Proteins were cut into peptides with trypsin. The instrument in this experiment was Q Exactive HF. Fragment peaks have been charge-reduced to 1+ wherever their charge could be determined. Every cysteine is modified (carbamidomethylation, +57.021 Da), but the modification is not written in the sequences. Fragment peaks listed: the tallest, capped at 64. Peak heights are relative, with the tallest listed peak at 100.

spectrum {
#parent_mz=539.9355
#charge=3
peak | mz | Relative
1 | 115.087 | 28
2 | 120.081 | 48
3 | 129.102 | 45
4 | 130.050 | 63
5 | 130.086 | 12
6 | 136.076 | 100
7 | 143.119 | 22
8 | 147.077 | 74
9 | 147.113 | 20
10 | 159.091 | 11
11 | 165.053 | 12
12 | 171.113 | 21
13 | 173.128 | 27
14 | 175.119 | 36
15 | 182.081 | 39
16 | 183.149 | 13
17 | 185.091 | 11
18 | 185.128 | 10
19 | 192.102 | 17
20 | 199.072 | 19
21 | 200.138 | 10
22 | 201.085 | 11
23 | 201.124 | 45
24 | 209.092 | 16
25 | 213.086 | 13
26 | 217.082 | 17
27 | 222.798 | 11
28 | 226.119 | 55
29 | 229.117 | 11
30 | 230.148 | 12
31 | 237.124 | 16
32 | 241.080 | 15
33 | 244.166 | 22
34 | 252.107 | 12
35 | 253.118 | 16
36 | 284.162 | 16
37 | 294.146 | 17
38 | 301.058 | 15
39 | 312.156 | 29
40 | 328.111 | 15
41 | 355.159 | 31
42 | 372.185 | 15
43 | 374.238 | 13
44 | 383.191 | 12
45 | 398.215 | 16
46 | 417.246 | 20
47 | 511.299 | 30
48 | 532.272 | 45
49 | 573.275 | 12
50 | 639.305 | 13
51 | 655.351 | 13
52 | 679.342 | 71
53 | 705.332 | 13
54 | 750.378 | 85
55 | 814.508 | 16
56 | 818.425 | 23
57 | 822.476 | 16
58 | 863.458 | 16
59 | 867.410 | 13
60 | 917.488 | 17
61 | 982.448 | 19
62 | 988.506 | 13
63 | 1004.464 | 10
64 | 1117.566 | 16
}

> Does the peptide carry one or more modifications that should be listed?
No, none.

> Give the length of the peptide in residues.
The peptide is 14 residues long.

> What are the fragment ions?
130.050 y_1-NH3 | 136.076 Y immonium | 143.119 a_2 | 147.077 y_1 | 171.113 b_2 | 355.159 y_3-NH3 | 372.185 y_3 | 655.351 b_6 | 818.425 b_7 | 917.488 b_8 | 988.506 b_9 | 1117.566 b_10

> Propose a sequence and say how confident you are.
* LGAYLHYVAEEPQQ, very strong

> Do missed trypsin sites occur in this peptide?
None present.

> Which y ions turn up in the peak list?
y1 and y3.

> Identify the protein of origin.
Peptidase M20 dimerisation domain-containing protein (BJF96_g7025, A0A2J8DQE1), residues 463 to 476.